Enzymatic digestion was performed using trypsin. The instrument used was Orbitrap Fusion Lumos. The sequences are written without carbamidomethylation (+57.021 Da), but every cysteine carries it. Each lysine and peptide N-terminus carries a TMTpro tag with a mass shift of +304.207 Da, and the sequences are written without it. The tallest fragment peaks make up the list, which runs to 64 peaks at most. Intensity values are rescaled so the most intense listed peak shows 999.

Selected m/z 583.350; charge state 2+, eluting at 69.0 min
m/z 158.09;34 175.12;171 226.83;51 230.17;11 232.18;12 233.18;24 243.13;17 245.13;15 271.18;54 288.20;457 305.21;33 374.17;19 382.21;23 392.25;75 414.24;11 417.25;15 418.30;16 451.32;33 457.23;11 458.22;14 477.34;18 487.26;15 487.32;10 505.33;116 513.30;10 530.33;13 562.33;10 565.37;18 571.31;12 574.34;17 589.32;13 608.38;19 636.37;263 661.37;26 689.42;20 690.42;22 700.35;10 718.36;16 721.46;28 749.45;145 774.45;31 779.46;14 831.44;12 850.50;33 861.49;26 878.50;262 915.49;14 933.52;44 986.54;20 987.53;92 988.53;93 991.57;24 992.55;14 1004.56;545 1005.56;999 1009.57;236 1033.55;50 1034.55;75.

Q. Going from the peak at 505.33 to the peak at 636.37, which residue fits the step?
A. Observed difference: 131.04. Matching residue: methionine (M). Residue mass: 131.04.

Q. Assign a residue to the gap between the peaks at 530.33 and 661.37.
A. The difference is 131.04, which corresponds to methionine (M), residue mass 131.04.

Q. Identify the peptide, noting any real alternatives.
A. SIMIEIR
Est. probability: 99%

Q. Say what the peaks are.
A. y1 (175.12), y2 (288.20), y3 (417.25), y4 (530.33), y5 (661.37), y6 (774.45), b1 (392.25), b2 (505.33), b3 (636.37), b4 (749.45), b5 (878.50), y1-NH3 (158.09), y2-NH3 (271.18), y4-NH3 (513.30), b2-H2O (487.32), a2 (477.34), a3 (608.38), a4 (721.46), a5 (850.50), prec-H2O++ (574.34), int(MIE) (374.17), int(IMIE) (487.26), whole tag (305.21)

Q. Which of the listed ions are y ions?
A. y1, y2, y3, y4, y5 and y6.

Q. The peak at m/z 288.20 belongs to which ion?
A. m/z 288.20 is assigned as y2, that is, the last 2 residues (IR), charge 1+.

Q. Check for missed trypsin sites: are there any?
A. Missed sites: 0.